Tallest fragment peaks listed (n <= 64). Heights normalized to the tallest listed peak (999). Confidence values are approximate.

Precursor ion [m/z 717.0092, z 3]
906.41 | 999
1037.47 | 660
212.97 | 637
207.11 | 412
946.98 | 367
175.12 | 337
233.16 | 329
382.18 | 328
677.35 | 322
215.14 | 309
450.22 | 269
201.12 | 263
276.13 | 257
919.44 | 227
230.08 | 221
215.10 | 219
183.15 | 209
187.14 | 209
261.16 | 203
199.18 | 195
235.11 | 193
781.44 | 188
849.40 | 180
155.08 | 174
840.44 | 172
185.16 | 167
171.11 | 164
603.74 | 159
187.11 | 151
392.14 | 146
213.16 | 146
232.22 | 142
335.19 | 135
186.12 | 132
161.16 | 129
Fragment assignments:
335.19  y3 +TSK
450.22  y4 +D
677.35  y6 +VQ
849.40  y8 +GD
906.41  y9 +G
1037.47  y10 +M
235.11  b2 +AY
382.18  b3 +F
207.11  a2
230.08  internal-GGD
Ranked matches: {"AYFILDEFLMGGDVQDTSK": 0.90}
Mods: none | Calculated mass: 2148.0085 Da | Precursor mass error: -1.3 ppm | Protein match: AP-1 complex subunit sigma-1A (AP1S1, Q1JQ98) | Organism: Bos taurus | Order taken from the database: A1-Y2, I4-L9, G12-D13, V14-Q15, T17-K19

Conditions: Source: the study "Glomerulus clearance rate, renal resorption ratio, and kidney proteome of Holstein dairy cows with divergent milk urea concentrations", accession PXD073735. Derived from Bos taurus. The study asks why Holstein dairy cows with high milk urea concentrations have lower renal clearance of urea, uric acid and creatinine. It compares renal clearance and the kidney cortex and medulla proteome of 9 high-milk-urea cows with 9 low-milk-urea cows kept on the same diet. enzyme=trypsin. Measurements were performed with Q Exactive HF as the instrument.